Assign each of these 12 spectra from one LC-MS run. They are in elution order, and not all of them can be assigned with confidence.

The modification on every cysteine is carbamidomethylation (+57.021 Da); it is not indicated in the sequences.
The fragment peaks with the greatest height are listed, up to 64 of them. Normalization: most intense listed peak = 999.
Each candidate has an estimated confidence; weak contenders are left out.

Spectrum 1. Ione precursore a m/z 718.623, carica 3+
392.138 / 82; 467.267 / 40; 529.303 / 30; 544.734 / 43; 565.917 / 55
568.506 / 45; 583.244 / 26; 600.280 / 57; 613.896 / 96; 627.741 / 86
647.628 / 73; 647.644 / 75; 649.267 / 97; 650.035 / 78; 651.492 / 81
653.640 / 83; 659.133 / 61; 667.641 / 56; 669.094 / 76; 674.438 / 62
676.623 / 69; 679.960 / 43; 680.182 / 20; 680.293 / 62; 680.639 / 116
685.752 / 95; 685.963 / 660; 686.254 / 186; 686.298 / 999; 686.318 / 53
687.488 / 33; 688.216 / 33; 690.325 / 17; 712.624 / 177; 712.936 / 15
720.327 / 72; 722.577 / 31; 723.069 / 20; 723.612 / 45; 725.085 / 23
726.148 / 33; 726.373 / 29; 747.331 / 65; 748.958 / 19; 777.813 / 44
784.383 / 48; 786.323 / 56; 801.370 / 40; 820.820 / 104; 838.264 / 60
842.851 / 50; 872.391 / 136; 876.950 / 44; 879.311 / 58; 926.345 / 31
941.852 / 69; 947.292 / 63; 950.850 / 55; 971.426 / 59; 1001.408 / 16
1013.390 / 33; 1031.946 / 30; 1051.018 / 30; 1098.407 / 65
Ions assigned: 529.30 [y4]; 583.24 [b5]; 649.27 [b12-H3PO4++]; 685.96 [prec-H3PO4+++]; 686.30 [prec-H3PO4+++ M+1]; 712.62 [prec-H2O+++]; 777.81 [y13-NH3++]; 786.32 [y13++]; 842.85 [y14++]; 926.35 [y7]; 941.85 [b16++]; 1013.39 [y17++]; 1098.41 [y9]
Candidates: {"KS(+79.97)SSISEEKGDS(+79.97)DDEKPR": "low, 45%", "KSSS(+79.97)ISEEKGDS(+79.97)DDEKPR": "very low, 25%", "KSS(+79.97)SISEEKGDS(+79.97)DDEKPR": "very low, 20%"}
Protein's organism: Homo sapiens; Observed mass: 2152.847 Da

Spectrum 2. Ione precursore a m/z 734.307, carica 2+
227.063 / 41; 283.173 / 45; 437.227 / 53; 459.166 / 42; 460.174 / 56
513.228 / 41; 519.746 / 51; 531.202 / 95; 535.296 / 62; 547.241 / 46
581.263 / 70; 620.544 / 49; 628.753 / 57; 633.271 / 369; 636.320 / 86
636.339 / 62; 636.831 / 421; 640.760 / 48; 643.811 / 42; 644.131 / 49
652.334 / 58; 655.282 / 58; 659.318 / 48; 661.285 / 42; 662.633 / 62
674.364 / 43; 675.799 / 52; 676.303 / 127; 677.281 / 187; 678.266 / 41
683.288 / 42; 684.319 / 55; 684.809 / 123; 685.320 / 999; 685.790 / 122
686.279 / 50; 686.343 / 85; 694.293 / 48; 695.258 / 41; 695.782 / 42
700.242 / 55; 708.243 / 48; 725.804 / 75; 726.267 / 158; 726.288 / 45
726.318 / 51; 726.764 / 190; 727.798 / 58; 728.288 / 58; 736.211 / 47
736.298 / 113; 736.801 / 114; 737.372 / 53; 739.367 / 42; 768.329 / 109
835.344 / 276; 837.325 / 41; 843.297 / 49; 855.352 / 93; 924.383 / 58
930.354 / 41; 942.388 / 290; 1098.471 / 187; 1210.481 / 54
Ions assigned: 459.17 [internal-PPS(+79.97)P]; 535.30 [y5-H3PO4]; 581.26 [b8-H3PO4]; 633.27 [y5]; 655.28 [y12++]; 685.32 [prec-H3PO4++]; 725.80 [prec-NH3++]; 737.37 [b9-H3PO4]; 835.34 [b9]; 1098.47 [b12-H3PO4]
Candidates: {"SAGAGS(+79.97)PARPPS(+79.97)PR": "low, 55%", "S(+79.97)AGAGSPARPPS(+79.97)PR": "very low, 35%"}
Protein's organism: Homo sapiens; Observed mass: 1466.599 Da

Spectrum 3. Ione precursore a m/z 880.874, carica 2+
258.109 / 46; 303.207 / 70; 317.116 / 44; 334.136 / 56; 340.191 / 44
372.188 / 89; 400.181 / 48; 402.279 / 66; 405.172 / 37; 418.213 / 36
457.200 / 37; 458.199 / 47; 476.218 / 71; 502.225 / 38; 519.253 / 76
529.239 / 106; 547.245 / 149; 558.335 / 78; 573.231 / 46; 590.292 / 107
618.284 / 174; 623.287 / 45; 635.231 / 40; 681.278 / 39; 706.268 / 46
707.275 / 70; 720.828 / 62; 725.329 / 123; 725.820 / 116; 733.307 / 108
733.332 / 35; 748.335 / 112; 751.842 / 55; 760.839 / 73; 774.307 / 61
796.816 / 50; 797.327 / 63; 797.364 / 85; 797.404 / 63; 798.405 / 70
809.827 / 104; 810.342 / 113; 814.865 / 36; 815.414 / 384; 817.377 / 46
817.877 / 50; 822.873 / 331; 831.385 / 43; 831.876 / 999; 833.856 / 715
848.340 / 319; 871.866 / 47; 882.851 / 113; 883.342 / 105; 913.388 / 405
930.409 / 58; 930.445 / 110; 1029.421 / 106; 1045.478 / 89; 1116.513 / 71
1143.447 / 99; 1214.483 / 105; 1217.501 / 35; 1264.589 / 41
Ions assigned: 258.11 [internal-AGE]; 303.21 [y2]; 334.14 [internal-GEF]; 372.19 [a5]; 400.18 [b5]; 402.28 [y3]; 405.17 [internal-AGEF]; 519.25 [a6]; 529.24 [b6-H2O]; 547.25 [b6]; 558.34 [y5-H3PO4]; 590.29 [a7]; 618.28 [b7]; 681.28 [y11++]; 725.33 [y13-H3PO4++]; 733.31 [b8]; 760.84 [y14-H3PO4++]; 774.31 [y13++]; 809.83 [y14++]; 815.41 [y7-H3PO4]; 831.88 [prec-H3PO4++]; 848.34 [b9]; 871.87 [prec-H2O++]; 913.39 [y7]; 930.45 [y8-H3PO4]; 1045.48 [y9-H3PO4]; 1116.51 [y10-H3PO4]; 1143.45 [y9]; 1214.48 [y10]
Candidates: {"AAAGEFADDPCSS(+79.97)VKR": "low, 60%", "AAAGEFADDPCS(+79.97)SVKR": "low, 40%"}
Protein's organism: Homo sapiens; Observed mass: 1759.733 Da

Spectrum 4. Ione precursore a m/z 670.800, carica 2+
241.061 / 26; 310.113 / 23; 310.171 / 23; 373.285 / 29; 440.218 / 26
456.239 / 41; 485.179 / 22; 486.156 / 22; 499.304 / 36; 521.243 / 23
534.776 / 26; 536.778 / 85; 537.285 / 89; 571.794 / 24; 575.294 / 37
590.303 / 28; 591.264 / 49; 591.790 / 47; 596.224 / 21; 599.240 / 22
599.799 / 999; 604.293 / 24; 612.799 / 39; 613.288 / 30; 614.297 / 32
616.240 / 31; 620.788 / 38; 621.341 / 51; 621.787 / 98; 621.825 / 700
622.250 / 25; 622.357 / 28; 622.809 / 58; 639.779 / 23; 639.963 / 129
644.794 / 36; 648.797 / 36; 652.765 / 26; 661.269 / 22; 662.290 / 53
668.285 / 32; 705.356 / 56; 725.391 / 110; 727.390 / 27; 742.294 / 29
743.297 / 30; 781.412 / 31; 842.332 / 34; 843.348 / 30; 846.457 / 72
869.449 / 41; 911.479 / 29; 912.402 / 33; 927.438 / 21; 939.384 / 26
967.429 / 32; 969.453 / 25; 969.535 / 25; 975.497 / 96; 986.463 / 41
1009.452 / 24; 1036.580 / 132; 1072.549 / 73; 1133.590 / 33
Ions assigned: 241.06 [a2]; 536.78 [y9++]; 537.29 [y9++ M+1]; 662.29 [prec-NH3++]; 846.46 [y7]; 975.50 [y8]; 1072.55 [y9]
Candidates: {"TS(+79.97)PENETELIK": "moderate, 70%", "T(+79.97)SPENETELIK": "very low, 20%"}
Protein's organism: Homo sapiens; Observed mass: 1339.585 Da

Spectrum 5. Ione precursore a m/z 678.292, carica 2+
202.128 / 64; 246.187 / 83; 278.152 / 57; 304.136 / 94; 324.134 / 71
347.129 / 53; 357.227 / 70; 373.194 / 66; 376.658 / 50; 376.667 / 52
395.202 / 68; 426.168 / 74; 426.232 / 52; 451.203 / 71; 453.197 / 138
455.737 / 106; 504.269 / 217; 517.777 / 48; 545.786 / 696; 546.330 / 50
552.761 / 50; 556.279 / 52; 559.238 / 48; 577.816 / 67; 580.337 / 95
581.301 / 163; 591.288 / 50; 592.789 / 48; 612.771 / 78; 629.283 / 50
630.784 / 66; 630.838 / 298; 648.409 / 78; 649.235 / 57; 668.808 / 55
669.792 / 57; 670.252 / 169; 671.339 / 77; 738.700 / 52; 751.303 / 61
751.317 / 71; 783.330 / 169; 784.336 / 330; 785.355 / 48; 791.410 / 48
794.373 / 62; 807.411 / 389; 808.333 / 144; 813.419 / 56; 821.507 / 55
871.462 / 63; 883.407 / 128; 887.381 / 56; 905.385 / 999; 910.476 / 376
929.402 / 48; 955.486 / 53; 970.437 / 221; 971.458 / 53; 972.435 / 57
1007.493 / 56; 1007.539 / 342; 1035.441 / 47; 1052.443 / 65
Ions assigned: 304.14 [b3]; 451.20 [b4]; 453.20 [y9++]; 556.28 [y6-H3PO4]; 612.77 [y12++]; 669.79 [prec-NH3++]; 751.32 [y7]; 807.41 [y9-H3PO4]; 808.33 [y8]; 887.38 [y9-H2O]; 905.39 [y9]; 1035.44 [y10-NH3]; 1052.44 [y10]
Candidates: {"MATFPGPGSS(+79.97)PAR": "moderate, 80%", "MATFPGPGS(+79.97)SPAR": "very low, 15%"}
Protein's organism: Homo sapiens; Observed mass: 1354.569 Da

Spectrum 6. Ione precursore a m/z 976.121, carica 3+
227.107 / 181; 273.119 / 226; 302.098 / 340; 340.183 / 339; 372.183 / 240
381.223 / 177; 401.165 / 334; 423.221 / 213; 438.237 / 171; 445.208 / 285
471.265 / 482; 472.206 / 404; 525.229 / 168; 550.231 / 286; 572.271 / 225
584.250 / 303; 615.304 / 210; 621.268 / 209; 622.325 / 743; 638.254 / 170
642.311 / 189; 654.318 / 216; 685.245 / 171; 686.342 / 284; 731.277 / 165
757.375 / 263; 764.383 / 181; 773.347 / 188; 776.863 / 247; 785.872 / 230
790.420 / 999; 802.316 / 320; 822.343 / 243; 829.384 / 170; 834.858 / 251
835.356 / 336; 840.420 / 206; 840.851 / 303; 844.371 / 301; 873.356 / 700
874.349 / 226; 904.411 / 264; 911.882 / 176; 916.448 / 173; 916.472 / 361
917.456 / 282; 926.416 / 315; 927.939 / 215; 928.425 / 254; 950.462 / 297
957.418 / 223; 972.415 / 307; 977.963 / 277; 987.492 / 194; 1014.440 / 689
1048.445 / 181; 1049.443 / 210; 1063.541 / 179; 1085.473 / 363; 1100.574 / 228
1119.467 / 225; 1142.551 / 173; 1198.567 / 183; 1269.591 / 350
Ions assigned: 273.12 [internal-ASGG]; 302.10 [internal-DEG]; 381.22 [y3]; 401.17 [b4]; 438.24 [y4]; 472.21 [b5]; 622.33 [y6]; 731.28 [b8]; 790.42 [y8]; 802.32 [b9]; 873.36 [b10]; 916.47 [y10-H3PO4]; 957.42 [y9]; 972.42 [b11]; 977.96 [y21++]; 987.49 [y11-H3PO4]; 1014.44 [y10]; 1085.47 [y11]; 1100.57 [y12-H3PO4]; 1198.57 [y12]; 1269.59 [y13]
Candidates: {"VDEGAGDSAAVASGGAQTLALAGS(+79.97)PAPSGHPK": "high, 90%"}
Cleavages seen: 15 of 31; Protein's organism: Homo sapiens; Observed mass: 2925.341 Da

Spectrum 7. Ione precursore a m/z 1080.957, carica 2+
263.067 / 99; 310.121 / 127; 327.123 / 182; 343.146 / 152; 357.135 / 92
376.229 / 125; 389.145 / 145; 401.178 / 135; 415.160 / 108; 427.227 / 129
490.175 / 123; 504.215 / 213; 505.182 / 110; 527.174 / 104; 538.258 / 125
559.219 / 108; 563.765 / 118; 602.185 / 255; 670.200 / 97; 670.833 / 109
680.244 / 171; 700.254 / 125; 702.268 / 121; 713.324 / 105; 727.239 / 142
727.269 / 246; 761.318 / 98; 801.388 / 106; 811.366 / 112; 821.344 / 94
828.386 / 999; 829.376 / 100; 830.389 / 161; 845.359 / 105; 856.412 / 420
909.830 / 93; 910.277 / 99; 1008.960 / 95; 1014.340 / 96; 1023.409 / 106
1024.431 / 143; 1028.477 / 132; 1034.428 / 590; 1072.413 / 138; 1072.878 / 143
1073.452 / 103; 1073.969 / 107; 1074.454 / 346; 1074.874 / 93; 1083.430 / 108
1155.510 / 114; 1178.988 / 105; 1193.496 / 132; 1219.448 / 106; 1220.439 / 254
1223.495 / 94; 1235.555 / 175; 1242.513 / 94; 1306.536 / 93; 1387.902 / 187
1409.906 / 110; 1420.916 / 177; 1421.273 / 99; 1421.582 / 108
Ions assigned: 401.18 [y4-H2O]; 504.22 [b4-H3PO4]; 538.26 [internal-PPASGQ]; 713.32 [y8-H2O]; 811.37 [y9-NH3]; 828.39 [y9]; 1034.43 [b18-H2O++]; 1220.44 [b9]; 1235.56 [b10-H3PO4]
Candidates: {"RYS(+79.97)DPPTYCLPPASGQTNG": "low, 45%", "RYSDPPT(+79.97)YCLPPASGQTNG": "very low, 15%"}
Observed mass: 2159.899 Da

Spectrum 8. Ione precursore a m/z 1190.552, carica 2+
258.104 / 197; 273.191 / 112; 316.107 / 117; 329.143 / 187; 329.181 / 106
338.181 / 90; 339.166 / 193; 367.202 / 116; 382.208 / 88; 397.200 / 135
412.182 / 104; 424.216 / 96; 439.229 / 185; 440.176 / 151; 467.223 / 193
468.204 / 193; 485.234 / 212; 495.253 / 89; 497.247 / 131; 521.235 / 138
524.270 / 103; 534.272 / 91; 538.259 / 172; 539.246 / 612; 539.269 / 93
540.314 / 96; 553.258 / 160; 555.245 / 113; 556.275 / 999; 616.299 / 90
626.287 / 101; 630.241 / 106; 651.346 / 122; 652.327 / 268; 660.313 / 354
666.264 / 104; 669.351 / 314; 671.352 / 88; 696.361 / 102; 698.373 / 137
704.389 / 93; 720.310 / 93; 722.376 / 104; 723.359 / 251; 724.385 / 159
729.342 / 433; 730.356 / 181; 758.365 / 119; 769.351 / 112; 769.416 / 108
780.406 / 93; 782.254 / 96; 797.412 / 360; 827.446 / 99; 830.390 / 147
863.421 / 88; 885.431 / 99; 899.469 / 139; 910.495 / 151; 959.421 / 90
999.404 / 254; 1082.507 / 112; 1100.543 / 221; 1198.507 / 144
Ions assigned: 329.14 [internal-QEA]; 329.18 [y3-H2O]; 338.18 [b3-H2O]; 339.17 [b3-NH3]; 467.22 [b4-H2O]; 468.20 [b4-NH3]; 485.23 [b4]; 538.26 [b5-H2O]; 539.25 [b5-NH3]; 556.28 [b5]; 651.35 [b6-H2O]; 652.33 [b6-NH3]; 660.31 [y6]; 669.35 [b6]; 722.38 [b7-H2O]; 723.36 [b7-NH3]; 729.34 [y7-H3PO4]; 769.42 [a8]; 797.41 [b8]; 830.39 [y8-H3PO4]; 899.47 [y19-H3PO4++]; 910.50 [b9]; 999.40 [y9]; 1100.54 [y11-H3PO4]; 1198.51 [y11]
Candidates: {"QVQEAIAGISNAAQATS(+79.97)PTDEAK": "high, 90%"}
Cleavages seen: 8 of 22; Protein's organism: Homo sapiens; Observed mass: 2379.089 Da

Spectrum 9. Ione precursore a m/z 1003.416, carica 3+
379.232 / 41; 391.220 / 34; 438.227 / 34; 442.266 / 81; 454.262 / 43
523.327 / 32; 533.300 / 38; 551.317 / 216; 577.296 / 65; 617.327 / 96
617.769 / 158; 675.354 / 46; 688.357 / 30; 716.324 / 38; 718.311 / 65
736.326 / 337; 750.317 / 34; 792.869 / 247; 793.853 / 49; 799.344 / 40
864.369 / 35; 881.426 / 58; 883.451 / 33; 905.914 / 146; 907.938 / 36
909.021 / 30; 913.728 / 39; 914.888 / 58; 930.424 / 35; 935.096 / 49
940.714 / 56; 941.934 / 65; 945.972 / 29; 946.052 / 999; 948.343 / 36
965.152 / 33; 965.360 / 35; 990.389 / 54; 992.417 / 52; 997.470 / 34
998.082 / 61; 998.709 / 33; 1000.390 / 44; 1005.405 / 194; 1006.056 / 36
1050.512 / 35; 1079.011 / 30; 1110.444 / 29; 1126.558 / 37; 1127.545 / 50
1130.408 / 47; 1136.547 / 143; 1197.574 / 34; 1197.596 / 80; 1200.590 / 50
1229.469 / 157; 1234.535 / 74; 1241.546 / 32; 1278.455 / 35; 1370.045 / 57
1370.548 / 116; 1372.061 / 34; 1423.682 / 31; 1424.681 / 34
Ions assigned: 438.23 [b5]; 533.30 [b6-H2O]; 551.32 [b6]; 750.32 [y12++]; 946.05 [y24+++]; 1110.44 [b20-NH3++]; 1130.41 [y18++]; 1229.47 [y20++]; 1241.55 [y10]; 1370.05 [y23++]; 1370.55 [y23++ M+1]
Candidates: {"TAPPALPTGY(+79.97)DSEEEEESRPMSYDEK": "very low, 35%", "TAPPALPTGYDS(+79.97)EEEEESRPMSYDEK": "very low, 20%"}
Observed mass: 3007.226 Da

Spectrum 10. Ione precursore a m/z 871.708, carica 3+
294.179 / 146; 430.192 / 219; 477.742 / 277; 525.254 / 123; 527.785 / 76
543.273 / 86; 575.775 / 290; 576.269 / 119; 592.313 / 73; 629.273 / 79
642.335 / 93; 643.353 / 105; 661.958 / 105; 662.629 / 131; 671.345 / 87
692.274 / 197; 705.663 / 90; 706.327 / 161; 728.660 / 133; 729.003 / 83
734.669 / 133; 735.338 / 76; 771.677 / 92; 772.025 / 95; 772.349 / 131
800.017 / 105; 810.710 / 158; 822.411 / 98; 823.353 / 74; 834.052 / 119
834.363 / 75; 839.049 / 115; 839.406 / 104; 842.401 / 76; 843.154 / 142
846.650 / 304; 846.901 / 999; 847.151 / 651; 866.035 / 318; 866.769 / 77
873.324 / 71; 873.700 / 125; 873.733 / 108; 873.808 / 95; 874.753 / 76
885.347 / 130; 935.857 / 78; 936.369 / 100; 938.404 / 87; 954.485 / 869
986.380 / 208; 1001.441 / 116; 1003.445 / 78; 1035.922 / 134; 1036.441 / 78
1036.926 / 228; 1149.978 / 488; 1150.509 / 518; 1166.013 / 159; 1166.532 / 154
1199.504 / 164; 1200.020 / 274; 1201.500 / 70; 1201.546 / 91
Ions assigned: 294.18 [y2]; 430.19 [b4]; 525.25 [b5-H2O]; 543.27 [b5]; 642.34 [b6]; 823.35 [b14++]; 839.05 [prec-H3PO4+++]; 866.04 [prec-NH3+++]; 885.35 [y14++]; 935.86 [y15++]; 986.38 [y16++]; 1035.92 [y17++]; 1149.98 [y19++]; 1150.51 [y20-H3PO4++]; 1199.50 [y20++]
Candidates: {"NTVDLVTTCHIHS(+79.97)SSDDEIDFK": "low, 40%", "NTVDLVTTCHIHSS(+79.97)SDDEIDFK": "very low, 35%", "NTVDLVTTCHIHSSS(+79.97)DDEIDFK": "very low, 10%"}
Protein's organism: Homo sapiens; Observed mass: 2612.102 Da

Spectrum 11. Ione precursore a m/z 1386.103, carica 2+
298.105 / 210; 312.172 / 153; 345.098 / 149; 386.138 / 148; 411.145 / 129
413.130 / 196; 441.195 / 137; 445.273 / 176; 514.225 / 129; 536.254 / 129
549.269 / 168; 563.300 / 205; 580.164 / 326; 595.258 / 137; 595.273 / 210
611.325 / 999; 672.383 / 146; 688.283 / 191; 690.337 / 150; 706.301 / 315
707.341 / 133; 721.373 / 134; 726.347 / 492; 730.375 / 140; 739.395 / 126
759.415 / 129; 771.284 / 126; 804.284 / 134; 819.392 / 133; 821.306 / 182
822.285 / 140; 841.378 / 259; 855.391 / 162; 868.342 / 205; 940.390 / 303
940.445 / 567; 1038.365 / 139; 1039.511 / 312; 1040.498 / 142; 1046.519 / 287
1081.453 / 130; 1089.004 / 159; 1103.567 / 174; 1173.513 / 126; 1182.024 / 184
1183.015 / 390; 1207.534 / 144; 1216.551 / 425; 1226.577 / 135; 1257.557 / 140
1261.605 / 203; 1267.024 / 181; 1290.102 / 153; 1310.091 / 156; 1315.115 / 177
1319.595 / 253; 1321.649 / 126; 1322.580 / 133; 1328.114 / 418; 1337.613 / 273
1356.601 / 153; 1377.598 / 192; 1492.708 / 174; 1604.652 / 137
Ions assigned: 312.17 [y2]; 580.16 [internal-PS(+79.97)AED]; 611.33 [y5]; 726.35 [y6]; 804.28 [b7-NH3]; 821.31 [b7]; 841.38 [y7]; 940.45 [y8]; 1039.51 [y9]; 1216.55 [y24-H3PO4++]; 1321.65 [y12]; 1377.60 [prec-NH3++]; 1492.71 [y15]; 1604.65 [b16]
Candidates: {"QIPS(+79.97)AEDLETDGGGPGQVVDDGLEHR": "high, 90%"}
Cleavages seen: 10 of 25; Protein's organism: Homo sapiens; Observed mass: 2770.191 Da

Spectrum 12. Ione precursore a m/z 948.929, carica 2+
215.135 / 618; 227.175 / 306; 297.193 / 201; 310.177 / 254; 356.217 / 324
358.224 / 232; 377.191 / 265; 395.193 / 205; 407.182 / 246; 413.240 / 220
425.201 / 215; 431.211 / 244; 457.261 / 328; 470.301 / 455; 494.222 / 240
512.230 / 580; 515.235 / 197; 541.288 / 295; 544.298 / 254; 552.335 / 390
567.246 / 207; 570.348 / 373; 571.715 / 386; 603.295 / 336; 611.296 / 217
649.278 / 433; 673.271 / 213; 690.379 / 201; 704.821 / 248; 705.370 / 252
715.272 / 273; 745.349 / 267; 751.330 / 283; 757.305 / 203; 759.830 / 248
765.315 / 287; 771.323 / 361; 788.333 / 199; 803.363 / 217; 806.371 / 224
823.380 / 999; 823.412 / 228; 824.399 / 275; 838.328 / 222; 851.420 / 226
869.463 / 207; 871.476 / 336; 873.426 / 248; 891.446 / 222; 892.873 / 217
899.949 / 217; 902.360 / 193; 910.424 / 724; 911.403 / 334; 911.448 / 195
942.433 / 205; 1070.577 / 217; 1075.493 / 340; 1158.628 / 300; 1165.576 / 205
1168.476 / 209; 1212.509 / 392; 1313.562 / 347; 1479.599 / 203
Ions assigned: 227.18 [b2]; 310.18 [y2]; 356.22 [b3]; 425.20 [y3]; 494.22 [y4-H2O]; 512.23 [y4]; 552.34 [b5-H3PO4]; 611.30 [y5]; 771.32 [y13++]; 806.37 [b7-H2O]; 823.38 [y7]; 899.95 [prec-H3PO4++]; 910.42 [y8]
Candidates: {"LLELT(+79.97)SSYSPDVSDYK": "very low, 35%", "LLELTS(+79.97)SYSPDVSDYK": "very low, 30%", "LLELTSS(+79.97)YSPDVSDYK": "very low, 25%"}
Protein's organism: Homo sapiens; Observed mass: 1895.843 Da

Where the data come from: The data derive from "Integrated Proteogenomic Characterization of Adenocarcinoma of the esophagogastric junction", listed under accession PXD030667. Organism: Homo sapiens. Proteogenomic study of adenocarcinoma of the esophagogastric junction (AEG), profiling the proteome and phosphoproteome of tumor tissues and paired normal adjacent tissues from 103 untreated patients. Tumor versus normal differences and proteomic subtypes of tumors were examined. Enzymatic digestion was performed using trypsin. Run on autoflex.